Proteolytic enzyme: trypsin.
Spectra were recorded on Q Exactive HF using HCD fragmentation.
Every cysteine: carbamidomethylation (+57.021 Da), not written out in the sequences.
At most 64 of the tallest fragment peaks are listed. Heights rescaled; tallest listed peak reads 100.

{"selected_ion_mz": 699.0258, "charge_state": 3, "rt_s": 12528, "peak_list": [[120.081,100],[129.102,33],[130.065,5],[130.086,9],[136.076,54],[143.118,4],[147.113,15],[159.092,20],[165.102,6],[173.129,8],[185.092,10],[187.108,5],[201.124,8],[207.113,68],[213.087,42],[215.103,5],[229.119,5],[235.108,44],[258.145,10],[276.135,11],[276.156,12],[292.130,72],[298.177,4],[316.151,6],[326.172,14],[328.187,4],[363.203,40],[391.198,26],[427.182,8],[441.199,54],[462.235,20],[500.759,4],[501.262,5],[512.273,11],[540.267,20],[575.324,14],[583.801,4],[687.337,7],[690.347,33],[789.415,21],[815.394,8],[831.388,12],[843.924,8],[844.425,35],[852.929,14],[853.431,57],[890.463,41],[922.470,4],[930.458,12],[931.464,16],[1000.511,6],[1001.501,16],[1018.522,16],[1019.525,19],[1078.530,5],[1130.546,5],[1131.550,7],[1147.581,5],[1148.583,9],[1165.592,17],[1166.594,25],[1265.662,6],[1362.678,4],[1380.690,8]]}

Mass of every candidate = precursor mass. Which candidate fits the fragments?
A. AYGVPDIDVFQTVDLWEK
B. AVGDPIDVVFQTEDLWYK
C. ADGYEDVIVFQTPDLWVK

Chosen: A (AYGVPDIDVFQTVDLWEK).

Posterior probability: 99%
Peak labels:
| m/z | ion |
|---|---|
| 120.081 | F immonium |
| 129.102 | y1-H2O |
| 130.086 | y1-NH3 |
| 136.076 | Y immonium |
| 147.113 | y1 |
| 159.092 | W immonium |
| 173.129 | int(TV-CO) |
| 185.092 | int(PD-CO) |
| 187.108 | int(DV-CO) |
| 201.124 | int(TV) |
| 207.113 | a2 |
| 213.087 | int(PD) |
| 215.103 | int(DV) |
| 229.119 | int(DI) |
| 235.108 | b2 |
| 258.145 | y2-H2O |
| 276.135 | int(FQ) |
| 276.156 | y2 |
| 292.130 | b3 |
| 316.151 | int(TVD) |
| 326.172 | int(PDI) |
| 328.187 | int(IDV) |
| 363.203 | a4 |
| 391.198 | b4 |
| 441.199 | int(PDID) |
| 462.235 | y3 |
| 500.759 | y8-H2O²⁺ |
| 501.262 | y8-H2O²⁺ isotope |
| 540.267 | int(PDIDV) |
| 575.324 | y4 |
| 687.337 | int(PDIDVF) |
| 690.347 | y5 |
| 789.415 | y6 |
| 831.388 | b8 |
| 843.924 | y14-H2O²⁺ |
| 852.929 | y14²⁺ |
| 890.463 | y7 |
| 930.458 | b9 |
| 1000.511 | y8-H2O |
| 1001.501 | y8-NH3 |
| 1018.522 | y8 |
| 1019.525 | y8 isotope |
| 1147.581 | y9-H2O |
| 1165.592 | y9 |